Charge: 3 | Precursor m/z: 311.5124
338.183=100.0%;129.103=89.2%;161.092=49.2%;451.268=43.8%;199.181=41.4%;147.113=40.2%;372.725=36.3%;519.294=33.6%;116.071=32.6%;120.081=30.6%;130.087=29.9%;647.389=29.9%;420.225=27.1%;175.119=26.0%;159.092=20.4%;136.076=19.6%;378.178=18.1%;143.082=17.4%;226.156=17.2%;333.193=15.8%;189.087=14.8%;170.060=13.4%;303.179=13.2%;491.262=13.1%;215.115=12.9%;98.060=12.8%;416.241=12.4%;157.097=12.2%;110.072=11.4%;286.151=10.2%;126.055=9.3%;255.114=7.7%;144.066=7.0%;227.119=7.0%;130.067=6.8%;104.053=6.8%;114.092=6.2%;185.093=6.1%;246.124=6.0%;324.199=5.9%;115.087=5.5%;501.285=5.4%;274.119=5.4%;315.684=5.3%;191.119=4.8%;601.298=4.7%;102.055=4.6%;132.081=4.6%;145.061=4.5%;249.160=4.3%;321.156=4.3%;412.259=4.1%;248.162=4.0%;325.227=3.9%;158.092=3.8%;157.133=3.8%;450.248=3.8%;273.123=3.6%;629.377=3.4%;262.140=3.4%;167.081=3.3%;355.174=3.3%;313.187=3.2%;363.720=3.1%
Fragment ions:
129.10	y1-H2O
161.09	a2
147.11	y1
372.73	y6(2+)
519.29	y4
130.09	y1-NH3
647.39	y5
420.23	y3
159.09	immonium W
333.19	y2
189.09	b2
416.24	y7(2+)
324.20	y5(2+)
501.29	y4-H2O
315.68	y5-NH3(2+)
412.26	internal SPKV
629.38	y5-H2O
313.19	internal SPK
363.72	y6-H2O(2+)
Likeliest peptide: TSPKVSWK
Match confidence: firm, 99%
Other possibilities: none found
Chemical formula: C43H69N11O12

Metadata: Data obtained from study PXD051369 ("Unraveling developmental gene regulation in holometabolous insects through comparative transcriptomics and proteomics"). Species: Bombyx mori. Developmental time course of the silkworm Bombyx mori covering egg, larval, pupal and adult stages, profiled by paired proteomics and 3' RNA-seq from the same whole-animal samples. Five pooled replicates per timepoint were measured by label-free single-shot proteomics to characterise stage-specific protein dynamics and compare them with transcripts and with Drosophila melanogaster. Experimental condition: material: whole animal; time: pupa, day 3 post-pupation; stage: pupa. Protease: trypsin. How were the spectra acquired? On Orbitrap Exploris 480, using HCD.